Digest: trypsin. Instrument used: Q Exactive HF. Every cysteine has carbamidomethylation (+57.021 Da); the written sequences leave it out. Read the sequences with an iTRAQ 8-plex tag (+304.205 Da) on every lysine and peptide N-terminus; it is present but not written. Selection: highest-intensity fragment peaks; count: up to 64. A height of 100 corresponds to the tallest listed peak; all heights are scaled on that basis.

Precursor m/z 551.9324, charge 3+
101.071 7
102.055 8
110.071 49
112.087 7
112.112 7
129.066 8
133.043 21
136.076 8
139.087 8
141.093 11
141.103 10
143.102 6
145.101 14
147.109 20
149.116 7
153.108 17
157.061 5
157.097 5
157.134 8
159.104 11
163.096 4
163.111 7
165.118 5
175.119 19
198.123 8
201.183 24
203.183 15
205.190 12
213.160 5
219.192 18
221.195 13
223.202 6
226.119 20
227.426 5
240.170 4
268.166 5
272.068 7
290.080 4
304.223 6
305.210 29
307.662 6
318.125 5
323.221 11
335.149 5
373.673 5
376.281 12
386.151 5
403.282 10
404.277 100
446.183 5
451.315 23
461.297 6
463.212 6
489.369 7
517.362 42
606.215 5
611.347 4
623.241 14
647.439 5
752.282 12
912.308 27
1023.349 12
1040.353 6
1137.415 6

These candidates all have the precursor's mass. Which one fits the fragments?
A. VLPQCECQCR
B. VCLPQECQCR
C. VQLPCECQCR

Choose A, VLPQCECQCR.

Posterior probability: 99%
Annotated peaks: {"b1": 404.277, "b2": 517.362, "whole tag": 305.210, "y6": 912.308, "imm(C(cam))": 133.043, "y1": 175.119, "y4": 623.241, "a1": 376.281, "y5": 752.282, "y7-17": 1023.349, "imm(E)": 102.055, "a2": 489.369, "imm(Q)": 101.071, "imm(R-17)": 112.087, "y8": 1137.415, "y7": 1040.353, "y3": 463.212, "y2-17": 318.125, "y4-17": 606.215, "y3-17": 446.183, "PQC internal": 386.151, "y2": 335.149}